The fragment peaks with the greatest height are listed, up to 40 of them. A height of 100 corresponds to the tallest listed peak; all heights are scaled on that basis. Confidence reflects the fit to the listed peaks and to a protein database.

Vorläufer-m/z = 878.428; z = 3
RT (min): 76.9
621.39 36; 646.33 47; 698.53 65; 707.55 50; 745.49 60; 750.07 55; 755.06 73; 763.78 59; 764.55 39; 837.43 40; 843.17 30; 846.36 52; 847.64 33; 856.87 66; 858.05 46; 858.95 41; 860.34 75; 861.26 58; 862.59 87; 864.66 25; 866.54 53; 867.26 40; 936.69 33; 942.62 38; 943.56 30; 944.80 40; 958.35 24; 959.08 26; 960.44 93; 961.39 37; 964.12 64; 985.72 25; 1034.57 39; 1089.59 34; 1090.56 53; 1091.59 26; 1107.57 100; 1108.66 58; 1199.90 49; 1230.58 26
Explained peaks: 1107.57 is y9, 960.44 is y8, 745.49 is y6, 763.78 is b14(2+), 1108.66 is y9 M+1, 846.36 is y7, 707.55 is b13(2+), 646.33 is y5, 837.43 is b15(2+), 961.39 is y8 M+1, 1230.58 is b22(2+), 985.72 is b18-H2O(2+)
Candidate: APLDDDSREVVDTLFNTVNDIER, 90%
Calculated monoisotopic mass: 2632.2617 Da | Share of listed intensity explained: 34% | Bonds covered: 7 of 22 | Precursor neutral mass: 2632.262 Da | Residues the ladder does not order: A1-T13, N19-E22

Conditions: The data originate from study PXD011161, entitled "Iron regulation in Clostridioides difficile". Biological source: Clostridioides difficile 050-P50-2011. Protease used: trypsin. The spectra come from LTQ Orbitrap Elite, and fragmentation was by CID. Fragment tolerance: 0.5 m/z.